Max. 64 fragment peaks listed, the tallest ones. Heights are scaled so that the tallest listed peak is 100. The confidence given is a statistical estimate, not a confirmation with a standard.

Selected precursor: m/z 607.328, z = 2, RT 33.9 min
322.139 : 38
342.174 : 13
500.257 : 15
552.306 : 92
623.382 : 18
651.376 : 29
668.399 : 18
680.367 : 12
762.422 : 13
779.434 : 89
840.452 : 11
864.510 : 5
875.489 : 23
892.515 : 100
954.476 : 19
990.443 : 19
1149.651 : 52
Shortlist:
- VPLGANVQIVM(+15.99)G | likely
Peak identities:
mz,ion
322.139,y3
552.306,b6
651.376,b7
779.434,b8
892.515,b9
840.452,y9-CH4SO
875.489,b9-NH3
623.382,a7
342.174,int NVQ

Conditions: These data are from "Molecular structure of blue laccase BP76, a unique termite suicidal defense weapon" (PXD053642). Source organism: Neocapritermes taracua. Conditions of this sample: material: purified blue laccase BP76 protein; extract: LysC and trypsin digest. Digestion enzyme: trypsin. The data come from timsTOF SCP.